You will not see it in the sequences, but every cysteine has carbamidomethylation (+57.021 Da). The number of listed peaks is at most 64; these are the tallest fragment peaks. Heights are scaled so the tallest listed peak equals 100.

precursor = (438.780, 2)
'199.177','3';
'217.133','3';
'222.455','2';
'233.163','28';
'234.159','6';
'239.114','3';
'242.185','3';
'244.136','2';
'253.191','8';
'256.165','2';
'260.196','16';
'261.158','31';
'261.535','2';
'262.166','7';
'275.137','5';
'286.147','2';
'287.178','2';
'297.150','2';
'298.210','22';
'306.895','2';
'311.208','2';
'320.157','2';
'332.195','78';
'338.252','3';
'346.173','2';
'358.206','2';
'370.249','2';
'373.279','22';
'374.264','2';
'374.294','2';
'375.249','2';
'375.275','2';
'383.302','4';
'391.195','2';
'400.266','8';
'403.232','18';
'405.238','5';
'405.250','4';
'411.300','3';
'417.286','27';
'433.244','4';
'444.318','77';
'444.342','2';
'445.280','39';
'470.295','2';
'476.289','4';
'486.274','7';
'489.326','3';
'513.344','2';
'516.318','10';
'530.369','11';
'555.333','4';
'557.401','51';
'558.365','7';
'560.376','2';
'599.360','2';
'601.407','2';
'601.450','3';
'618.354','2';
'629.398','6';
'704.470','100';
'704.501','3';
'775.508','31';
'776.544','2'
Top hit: TAFIALIK
Assignment confidence: 99%
Source protein: Large ribosomal subunit protein uL2 (rplB, B8H4D7) | Residues: 87-94 | Neutral mass: 875.545 Da | Order taken from the database: I7-K8
Peaks accounted for:
260.20	y(2)
373.28	y(3)
444.32	y(4)
557.40	y(5)
704.47	y(6)
775.51	y(7)
320.16	b(3)
433.24	b(4)
242.19	y(2)-H2O
486.27	b(5)-H2O
599.36	b(6)-H2O
405.25	a(4)
233.16	int. FI-CO
261.16	int. FI
298.21	int. IAL
332.20	int. AFI
403.23	int. AFIA
445.28	int. FIAL

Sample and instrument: The sample was sourced from Caulobacter vibrioides NA1000. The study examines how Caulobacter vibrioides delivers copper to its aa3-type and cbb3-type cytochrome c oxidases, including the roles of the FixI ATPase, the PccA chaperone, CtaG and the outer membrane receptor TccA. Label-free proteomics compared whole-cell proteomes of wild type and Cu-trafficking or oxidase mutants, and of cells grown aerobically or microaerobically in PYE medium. Conditions of this sample: strain: NA1000; material: whole cells. Cleaved with trypsin. The mass spectrometer used for acquisition was timsTOF Pro.